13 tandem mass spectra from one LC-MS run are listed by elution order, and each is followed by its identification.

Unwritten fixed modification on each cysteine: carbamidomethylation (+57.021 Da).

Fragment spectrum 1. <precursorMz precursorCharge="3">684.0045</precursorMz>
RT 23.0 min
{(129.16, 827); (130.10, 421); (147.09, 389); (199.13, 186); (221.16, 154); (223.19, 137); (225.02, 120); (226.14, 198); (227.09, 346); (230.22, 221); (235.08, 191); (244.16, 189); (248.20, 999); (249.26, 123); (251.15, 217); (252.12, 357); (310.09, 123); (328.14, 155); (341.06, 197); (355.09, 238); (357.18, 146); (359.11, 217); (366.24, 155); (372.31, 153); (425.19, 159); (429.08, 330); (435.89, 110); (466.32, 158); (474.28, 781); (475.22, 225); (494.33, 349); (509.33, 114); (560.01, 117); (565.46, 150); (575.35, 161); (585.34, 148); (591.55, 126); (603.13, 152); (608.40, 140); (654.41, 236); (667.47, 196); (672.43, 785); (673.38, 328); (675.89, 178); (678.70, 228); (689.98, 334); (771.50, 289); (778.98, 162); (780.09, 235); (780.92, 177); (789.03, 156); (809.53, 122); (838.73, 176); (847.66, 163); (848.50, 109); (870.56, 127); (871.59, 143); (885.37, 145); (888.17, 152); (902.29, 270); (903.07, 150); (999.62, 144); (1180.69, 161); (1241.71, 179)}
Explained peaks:
* 147.09 = y1
* 248.20 = y2
* 474.28 = y4
* 575.35 = y5
* 672.43 = y6
* 809.53 = y7
* 1180.69 = y10
* 778.98 = y13²⁺
* 847.66 = y14²⁺
* 565.46 = y14³⁺
* 244.16 = b2
* 357.18 = b3
* 494.33 = b4
* 608.40 = b5
* 771.50 = b6
* 870.56 = b7
* 435.89 = b7²⁺
* 999.62 = b8
* 1241.71 = b10
* 689.98 = b11²⁺
* 789.03 = b13²⁺
* 902.29 = b15²⁺
* 129.16 = y1-H2O
* 230.22 = y2-H2O
* 654.41 = y6-H2O
* 226.14 = b2-H2O
* 227.09 = b2-NH3
* 780.09 = b13-H2O²⁺
* 466.32 = a4
* 475.22 = y4 M+1
* 673.38 = y6 M+1
First choice: KDIHNYVEQNHPTPETK (99%)
Monoisotopic mass: 2048.9916 Da | Intensity explained: 60% | Source protein: Aconitate hydratase A (acnA, A0QX20) | Organism: Mycolicibacterium smegmatis

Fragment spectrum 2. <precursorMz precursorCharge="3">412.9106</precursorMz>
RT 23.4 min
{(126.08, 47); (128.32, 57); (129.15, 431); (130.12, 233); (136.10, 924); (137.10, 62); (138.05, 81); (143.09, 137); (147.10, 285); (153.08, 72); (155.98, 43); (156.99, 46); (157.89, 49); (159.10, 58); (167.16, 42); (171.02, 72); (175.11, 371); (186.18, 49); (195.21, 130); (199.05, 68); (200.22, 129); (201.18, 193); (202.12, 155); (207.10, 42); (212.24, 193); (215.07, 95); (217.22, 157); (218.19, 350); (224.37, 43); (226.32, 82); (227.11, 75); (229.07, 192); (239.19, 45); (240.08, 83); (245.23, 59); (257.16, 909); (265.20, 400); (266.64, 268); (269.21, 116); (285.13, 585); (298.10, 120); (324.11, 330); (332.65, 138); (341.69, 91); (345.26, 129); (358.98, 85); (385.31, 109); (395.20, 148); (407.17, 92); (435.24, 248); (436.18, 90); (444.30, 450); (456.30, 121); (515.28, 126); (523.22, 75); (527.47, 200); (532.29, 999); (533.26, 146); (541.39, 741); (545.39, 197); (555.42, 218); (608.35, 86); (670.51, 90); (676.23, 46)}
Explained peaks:
* 175.11 = y1
* 345.26 = y3
* 444.30 = y4
* 545.39 = y5
* 341.69 = y6²⁺
* 285.13 = y8³⁺
* 136.10 = b2²⁺
* 385.31 = b3
* 456.30 = b4
* 555.42 = b5
* 265.20 = b7³⁺
* 532.29 = b10²⁺
* 407.17 = precursor-H2O³⁺
First choice: LRDAVHTVVAR (99%)
Monoisotopic mass: 1235.7099 Da | Intensity explained: 37% | Source protein: Linear gramicidin synthetase subunit D (mps2, Q3L891) | Organism: Mycolicibacterium smegmatis

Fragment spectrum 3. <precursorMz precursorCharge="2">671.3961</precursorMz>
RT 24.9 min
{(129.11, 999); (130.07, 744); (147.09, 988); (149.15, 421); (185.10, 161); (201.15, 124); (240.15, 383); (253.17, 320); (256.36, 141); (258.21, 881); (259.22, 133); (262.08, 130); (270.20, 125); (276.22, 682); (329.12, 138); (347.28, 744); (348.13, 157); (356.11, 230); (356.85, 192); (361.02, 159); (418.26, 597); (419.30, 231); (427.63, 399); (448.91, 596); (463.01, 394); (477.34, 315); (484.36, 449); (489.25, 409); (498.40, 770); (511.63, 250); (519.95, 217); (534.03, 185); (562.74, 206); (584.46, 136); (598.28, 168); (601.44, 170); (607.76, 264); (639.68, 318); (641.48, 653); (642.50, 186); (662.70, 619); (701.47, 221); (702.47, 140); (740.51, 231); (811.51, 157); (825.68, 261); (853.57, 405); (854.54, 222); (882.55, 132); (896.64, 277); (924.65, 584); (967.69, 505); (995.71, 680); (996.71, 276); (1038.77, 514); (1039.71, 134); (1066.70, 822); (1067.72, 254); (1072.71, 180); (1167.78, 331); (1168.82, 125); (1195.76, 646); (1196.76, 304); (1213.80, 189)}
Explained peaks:
* 147.09 = y1
* 276.22 = y2
* 347.28 = y3
* 418.26 = y4
* 489.25 = y5
* 701.47 = y7
* 1072.71 = y10
* 270.20 = b2
* 641.48 = b5
* 740.51 = b6
* 853.57 = b7
* 924.65 = b8
* 463.01 = b8²⁺
* 995.71 = b9
* 1066.70 = b10
* 534.03 = b10²⁺
* 1195.76 = b11
* 129.11 = y1-H2O
* 584.46 = y6-H2O
* 253.17 = b2-NH3
* 896.64 = a8
* 498.40 = a4 or b9²⁺
* 662.70 = precursor-H2O²⁺
* 419.30 = y4 M+1
* 642.50 = b5 M+1
* 854.54 = b7 M+1
* 996.71 = b9 M+1
* 1067.72 = b10 M+1
* 1196.76 = b11 M+1
First choice: IRKQDVLAAAEK (99%)
Monoisotopic mass: 1340.7776 Da | Intensity explained: 57% | Source protein: Dihydrolipoamide acetyltransferase component of pyruvate dehydrogenase complex (sucB, I7GD73) | Organism: Mycolicibacterium smegmatis

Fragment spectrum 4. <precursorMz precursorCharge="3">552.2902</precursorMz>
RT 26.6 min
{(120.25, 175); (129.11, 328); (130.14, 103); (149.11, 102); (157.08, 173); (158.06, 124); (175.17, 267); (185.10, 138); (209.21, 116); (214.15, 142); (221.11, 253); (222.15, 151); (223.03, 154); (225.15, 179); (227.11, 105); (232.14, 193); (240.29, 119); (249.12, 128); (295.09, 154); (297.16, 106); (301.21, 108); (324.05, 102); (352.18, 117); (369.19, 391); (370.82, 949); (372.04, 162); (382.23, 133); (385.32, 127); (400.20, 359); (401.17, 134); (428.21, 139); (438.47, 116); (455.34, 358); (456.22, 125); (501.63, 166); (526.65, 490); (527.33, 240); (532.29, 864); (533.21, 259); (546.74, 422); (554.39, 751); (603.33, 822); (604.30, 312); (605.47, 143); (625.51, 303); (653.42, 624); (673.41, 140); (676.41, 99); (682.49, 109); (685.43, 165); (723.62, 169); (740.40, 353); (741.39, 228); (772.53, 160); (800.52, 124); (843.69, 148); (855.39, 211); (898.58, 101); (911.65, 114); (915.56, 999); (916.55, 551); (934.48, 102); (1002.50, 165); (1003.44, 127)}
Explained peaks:
* 175.17 = y1
* 232.14 = y2
* 369.19 = y3
* 185.10 = y3²⁺
* 532.29 = y4
* 603.33 = y5
* 740.40 = y6
* 370.82 = y6²⁺
* 855.39 = y7
* 428.21 = y7²⁺
* 1002.50 = y8
* 501.63 = y8²⁺
* 455.34 = b4
* 554.39 = b5
* 653.42 = b6
* 800.52 = b7
* 915.56 = b8
* 526.65 = b9²⁺
* 214.15 = y2-H2O
* 352.18 = y3-NH3
* 129.11 = a1
* 120.25 = F immonium
* 456.22 = b4 M+1
* 533.21 = y4 M+1
* 604.30 = y5 M+1
* 916.55 = b8 M+1
* 1003.44 = y8 M+1
First choice: RQAVVVFDHAYHGR (99%)
Monoisotopic mass: 1653.8488 Da | Intensity explained: 63% | Source protein: 4-aminobutyrate aminotransferase (gabT, I7FWM6) | Organism: Mycolicibacterium smegmatis

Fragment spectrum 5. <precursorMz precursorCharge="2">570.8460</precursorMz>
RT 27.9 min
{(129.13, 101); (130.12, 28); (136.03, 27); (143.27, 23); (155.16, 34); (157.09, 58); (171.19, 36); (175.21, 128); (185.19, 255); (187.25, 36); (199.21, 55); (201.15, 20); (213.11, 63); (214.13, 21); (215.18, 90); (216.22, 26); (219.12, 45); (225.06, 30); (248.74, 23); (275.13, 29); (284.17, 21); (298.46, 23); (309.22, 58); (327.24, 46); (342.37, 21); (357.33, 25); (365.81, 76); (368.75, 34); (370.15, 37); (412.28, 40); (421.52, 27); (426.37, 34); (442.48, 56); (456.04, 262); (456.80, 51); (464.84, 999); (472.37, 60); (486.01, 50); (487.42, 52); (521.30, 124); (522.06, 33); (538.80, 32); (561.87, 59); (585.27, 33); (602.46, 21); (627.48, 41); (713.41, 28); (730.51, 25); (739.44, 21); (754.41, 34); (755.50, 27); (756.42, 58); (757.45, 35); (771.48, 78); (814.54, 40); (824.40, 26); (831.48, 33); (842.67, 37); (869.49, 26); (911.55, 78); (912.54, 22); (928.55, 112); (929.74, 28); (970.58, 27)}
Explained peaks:
* 175.21 = y1
* 602.46 = y5
* 730.51 = y6
* 831.48 = y7
* 928.55 = y8
* 464.84 = y8²⁺
* 213.11 = b2
* 157.09 = y1-H2O
* 472.37 = y4-NH3
* 713.41 = y6-NH3
* 814.54 = y7-NH3
* 911.55 = y8-NH3
* 456.04 = y8-H2O²⁺
* 185.19 = a2
* 521.30 = b5-H2O or y9²⁺
* 912.54 = y8-NH3 M+1
* 929.74 = y8 M+1
First choice: VLPTQITGRR (99%)
Monoisotopic mass: 1139.6775 Da | Intensity explained: 56% | Source protein: Pyridoxamine 5'-phosphate oxidase-related, FMN-binding protein (MSMEI_5105, I7GF07) | Organism: Mycolicibacterium smegmatis

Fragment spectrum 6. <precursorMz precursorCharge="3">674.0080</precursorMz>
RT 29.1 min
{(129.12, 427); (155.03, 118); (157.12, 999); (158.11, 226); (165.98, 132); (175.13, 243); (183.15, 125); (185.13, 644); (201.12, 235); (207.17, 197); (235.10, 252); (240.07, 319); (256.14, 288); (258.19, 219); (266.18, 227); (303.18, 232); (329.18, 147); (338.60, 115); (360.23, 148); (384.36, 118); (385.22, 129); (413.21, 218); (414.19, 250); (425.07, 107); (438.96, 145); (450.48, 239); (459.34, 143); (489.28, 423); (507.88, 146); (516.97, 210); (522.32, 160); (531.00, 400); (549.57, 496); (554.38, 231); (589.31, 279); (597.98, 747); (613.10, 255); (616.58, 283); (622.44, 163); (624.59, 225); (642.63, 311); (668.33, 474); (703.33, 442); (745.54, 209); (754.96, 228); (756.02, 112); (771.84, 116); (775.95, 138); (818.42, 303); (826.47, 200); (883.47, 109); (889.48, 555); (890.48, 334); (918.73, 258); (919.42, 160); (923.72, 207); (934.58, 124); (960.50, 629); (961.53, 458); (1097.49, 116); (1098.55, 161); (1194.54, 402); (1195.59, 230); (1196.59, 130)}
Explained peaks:
* 175.13 = y1
* 360.23 = y3
* 489.28 = y4
* 703.33 = y6
* 818.42 = y7
* 889.48 = y8
* 960.50 = y9
* 1097.49 = y10
* 549.57 = y10²⁺
* 1194.54 = y11
* 597.98 = y11²⁺
* 918.73 = y17²⁺
* 185.13 = b2
* 256.14 = b3
* 385.22 = b4
* 826.47 = b8
* 531.00 = b10²⁺
* 923.72 = b18²⁺
* 745.54 = y14-H2O²⁺
* 157.12 = a2 or y1-H2O
* 668.33 = precursor-H2O³⁺
* 890.48 = y8 M+1
* 961.53 = y9 M+1
* 1195.59 = y11 M+1
First choice: ALAEKEIAPHAADVDENAR (99%)
Monoisotopic mass: 2019.0021 Da | Intensity explained: 55% | Source protein: Probable acyl-CoA dehydrogenase fadE25 (MSMEG_1821, A0QTF4) | Organism: Mycolicibacterium smegmatis

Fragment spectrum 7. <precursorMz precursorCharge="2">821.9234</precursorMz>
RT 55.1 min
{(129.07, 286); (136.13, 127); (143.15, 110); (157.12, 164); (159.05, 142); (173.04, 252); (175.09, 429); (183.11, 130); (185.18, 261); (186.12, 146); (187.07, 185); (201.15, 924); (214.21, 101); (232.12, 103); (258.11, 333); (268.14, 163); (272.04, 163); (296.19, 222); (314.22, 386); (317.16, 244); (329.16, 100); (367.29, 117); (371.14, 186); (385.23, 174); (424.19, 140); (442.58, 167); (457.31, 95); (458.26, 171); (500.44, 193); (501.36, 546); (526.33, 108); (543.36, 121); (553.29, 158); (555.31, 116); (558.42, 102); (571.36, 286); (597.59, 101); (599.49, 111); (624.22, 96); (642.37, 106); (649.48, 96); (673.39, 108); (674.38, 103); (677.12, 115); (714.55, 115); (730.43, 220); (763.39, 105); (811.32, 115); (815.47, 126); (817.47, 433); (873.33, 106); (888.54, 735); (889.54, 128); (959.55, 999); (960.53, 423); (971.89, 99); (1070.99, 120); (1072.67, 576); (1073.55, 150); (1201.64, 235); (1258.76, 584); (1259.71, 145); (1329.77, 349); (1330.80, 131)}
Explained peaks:
* 175.09 = y1
* 317.16 = y3
* 501.36 = y5
* 730.43 = y7
* 817.47 = y8
* 888.54 = y9
* 959.55 = y10
* 1072.67 = y11
* 1201.64 = y12
* 1258.76 = y13
* 1329.77 = y14
* 201.15 = b2
* 314.22 = b3
* 385.23 = b4
* 571.36 = b6
* 157.12 = y1-H2O
* 183.11 = b2-H2O
* 296.19 = b3-H2O
* 367.29 = b4-H2O
* 424.19 = b5-H2O
* 553.29 = b6-H2O
* 543.36 = a6
* 889.54 = y9 M+1
* 960.53 = y10 M+1
* 1073.55 = y11 M+1
* 1259.71 = y13 M+1
* 1330.80 = y14 M+1
First choice: EAIAGEIAASNDAIAAR (99%)
Monoisotopic mass: 1641.8322 Da | Intensity explained: 64% | Source protein: 5-methyltetrahydropteroyltriglutamate--homocysteine methyltransferase (metE, A0R6Q9) | Organism: Mycolicibacterium smegmatis

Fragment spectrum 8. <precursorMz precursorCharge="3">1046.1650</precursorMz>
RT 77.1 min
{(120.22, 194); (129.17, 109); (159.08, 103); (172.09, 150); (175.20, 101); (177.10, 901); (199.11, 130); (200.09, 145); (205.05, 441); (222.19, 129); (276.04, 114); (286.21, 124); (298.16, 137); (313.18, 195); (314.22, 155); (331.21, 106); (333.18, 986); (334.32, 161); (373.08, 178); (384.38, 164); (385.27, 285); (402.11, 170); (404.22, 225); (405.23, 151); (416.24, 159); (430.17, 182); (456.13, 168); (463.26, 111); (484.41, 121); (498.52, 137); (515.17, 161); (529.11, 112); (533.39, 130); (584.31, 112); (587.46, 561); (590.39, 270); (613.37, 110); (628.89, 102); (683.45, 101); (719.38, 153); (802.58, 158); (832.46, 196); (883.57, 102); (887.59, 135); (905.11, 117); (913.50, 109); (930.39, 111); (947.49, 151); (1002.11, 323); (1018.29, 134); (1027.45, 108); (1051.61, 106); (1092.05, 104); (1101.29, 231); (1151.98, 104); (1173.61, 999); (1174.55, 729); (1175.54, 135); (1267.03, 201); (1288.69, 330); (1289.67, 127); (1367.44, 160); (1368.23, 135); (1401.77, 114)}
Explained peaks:
* 590.39 = y5
* 719.38 = y6
* 832.46 = y7
* 947.49 = y8
* 1173.61 = y10
* 587.46 = y10²⁺
* 1288.69 = y11
* 1401.77 = y12
* 1002.11 = y18²⁺
* 1051.61 = y19²⁺
* 1101.29 = y20²⁺
* 1367.44 = y26²⁺
* 1027.45 = y29³⁺
* 205.05 = b2
* 404.22 = b4
* 129.17 = y1-H2O
* 1092.05 = y20-H2O²⁺
* 177.10 = a2
* 463.26 = a5
* 333.18 = b3 or y3
* 120.22 = F immonium
* 1174.55 = y10 M+1
* 1289.67 = y11 M+1
First choice: GFQASDGSSVVVSENAEALDPEDLEKESVK (90%)
Monoisotopic mass: 3135.4732 Da | Intensity explained: 57% | Source protein: ATP synthase subunit alpha (atpA, A0R202) | Organism: Mycolicibacterium smegmatis

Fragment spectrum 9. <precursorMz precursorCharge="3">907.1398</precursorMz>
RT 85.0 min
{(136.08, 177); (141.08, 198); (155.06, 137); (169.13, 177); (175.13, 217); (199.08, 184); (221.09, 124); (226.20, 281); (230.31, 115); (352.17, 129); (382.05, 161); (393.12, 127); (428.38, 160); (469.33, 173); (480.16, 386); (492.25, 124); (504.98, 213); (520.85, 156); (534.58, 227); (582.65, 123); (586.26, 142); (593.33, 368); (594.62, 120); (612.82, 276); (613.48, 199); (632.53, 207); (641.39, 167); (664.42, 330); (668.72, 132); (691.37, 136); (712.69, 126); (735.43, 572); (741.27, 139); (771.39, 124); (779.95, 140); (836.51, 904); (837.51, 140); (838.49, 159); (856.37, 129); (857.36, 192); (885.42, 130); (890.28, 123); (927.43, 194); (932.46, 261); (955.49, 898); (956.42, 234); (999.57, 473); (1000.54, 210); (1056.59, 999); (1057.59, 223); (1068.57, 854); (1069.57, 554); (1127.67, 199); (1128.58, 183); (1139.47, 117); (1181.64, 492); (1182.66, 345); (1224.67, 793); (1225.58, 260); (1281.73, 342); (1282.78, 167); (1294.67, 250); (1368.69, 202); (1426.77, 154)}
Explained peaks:
* 175.13 = y1
* 480.16 = y4
* 593.33 = y5
* 664.42 = y6
* 735.43 = y7
* 836.51 = y8
* 999.57 = y9
* 1056.59 = y10
* 1127.67 = y11
* 1224.67 = y12
* 612.82 = y12²⁺
* 1281.73 = y13
* 641.39 = y13²⁺
* 1368.69 = y14
* 932.46 = y19²⁺
* 741.27 = b7
* 856.37 = b8
* 955.49 = b9
* 1068.57 = b10
* 1181.64 = b11
* 1294.67 = b12
* 632.53 = y13-H2O²⁺
* 586.26 = b6-H2O
* 838.49 = b8-H2O or y25-H2O³⁺
* 136.08 = Y immonium
* 837.51 = y8 M+1
* 956.42 = b9 M+1
* 1000.54 = y9 M+1
* 1057.59 = y10 M+1
* 1069.57 = b10 M+1
* 1182.66 = b11 M+1
* 1225.58 = y12 M+1
* 1282.78 = y13 M+1
First choice: STSQTVHDVIIIGSGPAGYTAAIYAAR (99%)
Monoisotopic mass: 2718.3977 Da | Intensity explained: 71% | Source protein: Thioredoxin reductase (trxB, I7FW12) | Organism: Mycolicibacterium smegmatis

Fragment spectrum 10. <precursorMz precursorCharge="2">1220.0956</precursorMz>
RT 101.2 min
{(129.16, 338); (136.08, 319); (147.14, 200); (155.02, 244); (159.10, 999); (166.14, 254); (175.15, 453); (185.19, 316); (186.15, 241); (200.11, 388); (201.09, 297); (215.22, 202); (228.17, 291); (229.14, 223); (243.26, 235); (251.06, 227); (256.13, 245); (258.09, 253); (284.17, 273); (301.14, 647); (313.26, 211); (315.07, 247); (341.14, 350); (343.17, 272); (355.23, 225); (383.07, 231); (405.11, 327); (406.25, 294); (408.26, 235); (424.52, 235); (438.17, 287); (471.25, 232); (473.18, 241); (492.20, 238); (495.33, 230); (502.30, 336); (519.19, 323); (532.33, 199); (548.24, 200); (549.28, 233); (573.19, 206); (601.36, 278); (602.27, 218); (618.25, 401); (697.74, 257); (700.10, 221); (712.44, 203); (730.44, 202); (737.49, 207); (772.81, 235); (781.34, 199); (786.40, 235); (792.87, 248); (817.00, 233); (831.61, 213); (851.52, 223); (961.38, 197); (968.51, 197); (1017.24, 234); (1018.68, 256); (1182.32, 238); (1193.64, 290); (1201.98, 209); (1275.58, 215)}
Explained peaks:
* 147.14 = y1
* 548.24 = y6
* 851.52 = y8
* 405.11 = b3
* 519.19 = b4
* 618.25 = b5
* 831.61 = b7
* 129.16 = y1-H2O
* 502.30 = b4-NH3
* 601.36 = b5-NH3
* 159.10 = W immonium
First choice: AFWNVVNWDDVQNRFAAATSK (90%)
Monoisotopic mass: 2438.1767 Da | Intensity explained: 22% | Source protein: Superoxide dismutase [Mn] (sodA, A0R652) | Organism: Mycolicibacterium smegmatis

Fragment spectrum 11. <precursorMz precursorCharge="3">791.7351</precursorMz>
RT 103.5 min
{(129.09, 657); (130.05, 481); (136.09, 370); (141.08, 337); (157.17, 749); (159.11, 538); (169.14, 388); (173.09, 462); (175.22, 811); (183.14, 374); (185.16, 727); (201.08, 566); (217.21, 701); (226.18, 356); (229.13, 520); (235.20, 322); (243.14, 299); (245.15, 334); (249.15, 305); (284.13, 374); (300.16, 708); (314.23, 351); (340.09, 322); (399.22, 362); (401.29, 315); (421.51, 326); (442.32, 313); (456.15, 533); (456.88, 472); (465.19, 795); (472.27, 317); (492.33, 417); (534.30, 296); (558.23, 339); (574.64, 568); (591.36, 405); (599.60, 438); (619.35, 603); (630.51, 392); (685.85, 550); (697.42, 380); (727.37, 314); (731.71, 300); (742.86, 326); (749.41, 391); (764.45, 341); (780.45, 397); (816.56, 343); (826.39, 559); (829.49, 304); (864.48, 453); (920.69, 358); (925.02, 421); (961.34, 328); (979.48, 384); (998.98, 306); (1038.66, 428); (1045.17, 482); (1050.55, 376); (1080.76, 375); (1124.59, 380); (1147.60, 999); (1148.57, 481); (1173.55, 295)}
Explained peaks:
* 175.22 = y1
* 492.33 = y4
* 591.36 = y5
* 749.41 = y7
* 864.48 = y8
* 979.48 = y9
* 1050.55 = y10
* 1147.60 = y11
* 574.64 = y11²⁺
* 742.86 = y14²⁺
* 816.56 = y15²⁺
* 185.16 = b2
* 157.17 = a2 or y1-H2O
* 1148.57 = y11 M+1
First choice: ALPFAEIFHSLPADDSAVSVMR (99%)
Monoisotopic mass: 2372.1835 Da | Intensity explained: 26%

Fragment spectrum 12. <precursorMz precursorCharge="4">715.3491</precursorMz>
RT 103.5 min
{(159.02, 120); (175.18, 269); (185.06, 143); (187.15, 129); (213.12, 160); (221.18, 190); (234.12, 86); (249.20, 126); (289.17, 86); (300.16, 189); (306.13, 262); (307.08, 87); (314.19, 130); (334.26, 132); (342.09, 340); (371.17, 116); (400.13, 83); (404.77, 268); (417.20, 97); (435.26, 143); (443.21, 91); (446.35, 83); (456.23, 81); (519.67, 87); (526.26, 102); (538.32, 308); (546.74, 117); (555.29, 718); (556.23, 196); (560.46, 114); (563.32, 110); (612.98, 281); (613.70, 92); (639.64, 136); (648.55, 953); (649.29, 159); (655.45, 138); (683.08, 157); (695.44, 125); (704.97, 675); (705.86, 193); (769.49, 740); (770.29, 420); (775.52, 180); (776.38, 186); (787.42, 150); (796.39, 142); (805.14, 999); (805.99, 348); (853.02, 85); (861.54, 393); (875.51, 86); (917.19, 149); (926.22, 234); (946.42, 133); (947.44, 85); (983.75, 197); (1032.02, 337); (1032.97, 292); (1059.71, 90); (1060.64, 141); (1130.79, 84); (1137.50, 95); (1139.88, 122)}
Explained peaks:
* 175.18 = y1
* 221.18 = y3²⁺
* 538.32 = y4
* 404.77 = y6²⁺
* 555.29 = y9²⁺
* 612.98 = y10²⁺
* 648.55 = y11²⁺
* 704.97 = y12²⁺
* 769.49 = y13²⁺
* 805.14 = y14²⁺
* 861.54 = y15²⁺
* 926.22 = y16²⁺
* 983.75 = y17²⁺
* 1032.02 = y18²⁺
* 334.26 = b2
* 435.26 = b3
* 695.44 = b5
* 796.39 = b6
* 1137.50 = b9
* 417.20 = b3-H2O
* 306.13 = a2
* 875.51 = b15²⁺ or b7-H2O
* 159.02 = W immonium
First choice: WFTFLTPDELAELADATENRPHER (99%)
Monoisotopic mass: 2857.3671 Da | Intensity explained: 56% | Source protein: Tyrosine--tRNA ligase (tyrS, A0QYR4) | Organism: Mycolicibacterium smegmatis

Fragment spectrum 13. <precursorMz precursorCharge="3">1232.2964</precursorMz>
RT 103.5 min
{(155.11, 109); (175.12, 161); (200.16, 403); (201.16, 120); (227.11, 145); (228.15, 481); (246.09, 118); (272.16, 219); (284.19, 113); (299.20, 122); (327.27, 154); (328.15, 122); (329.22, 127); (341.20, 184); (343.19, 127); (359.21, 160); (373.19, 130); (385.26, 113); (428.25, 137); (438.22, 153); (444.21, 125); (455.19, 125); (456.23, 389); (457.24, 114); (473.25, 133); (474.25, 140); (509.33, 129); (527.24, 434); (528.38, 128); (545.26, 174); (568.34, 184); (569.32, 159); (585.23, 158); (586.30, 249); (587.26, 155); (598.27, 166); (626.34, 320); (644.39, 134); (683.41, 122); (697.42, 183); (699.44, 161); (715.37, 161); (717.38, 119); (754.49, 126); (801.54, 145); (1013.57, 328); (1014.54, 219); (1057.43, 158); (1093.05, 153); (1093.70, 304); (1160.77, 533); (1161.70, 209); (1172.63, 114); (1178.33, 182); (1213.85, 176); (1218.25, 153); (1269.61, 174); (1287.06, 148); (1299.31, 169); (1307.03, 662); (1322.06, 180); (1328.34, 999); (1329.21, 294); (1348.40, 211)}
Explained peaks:
* 175.12 = y1
* 272.16 = y2
* 385.26 = y3
* 456.23 = y4
* 801.54 = y7
* 1013.57 = y9
* 1093.05 = y20²⁺
* 1178.33 = y22²⁺
* 1213.85 = y23²⁺
* 1348.40 = y26²⁺
* 474.25 = b5
* 545.26 = b6
* 644.39 = b7
* 715.37 = b8
* 1269.61 = b14
* 438.22 = y4-H2O
* 155.11 = b2-H2O
* 527.24 = b6-H2O
* 626.34 = b7-H2O
* 697.42 = b8-H2O
* 246.09 = a3
* 457.24 = y4 M+1
* 528.38 = b6-H2O M+1
* 1014.54 = y9 M+1
First choice: TATAEAVAGDIVAVAGIPEIM(+15.99)IGDTLADPDHAHALPR (90%)
Monoisotopic mass: 3693.8672 Da | Intensity explained: 35% | Source protein: Large ribosomal subunit assembly factor BipA (typA, I7G6X1) | Organism: Mycolicibacterium smegmatis

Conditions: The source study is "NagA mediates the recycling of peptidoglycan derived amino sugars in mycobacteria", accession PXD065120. The sample under study is from Mycolicibacterium smegmatis. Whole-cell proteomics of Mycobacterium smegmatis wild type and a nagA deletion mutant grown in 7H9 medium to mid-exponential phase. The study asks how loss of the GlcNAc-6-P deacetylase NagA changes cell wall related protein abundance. The sample: material: whole cells; medium: Middlebrook 7H9; time: mid-exponential phase (OD600 0.8); genotype: wild type. Protein digestion was performed with trypsin. Instrument: Orbitrap Fusion. MS2 resolution: low (0.5 m/z tolerance).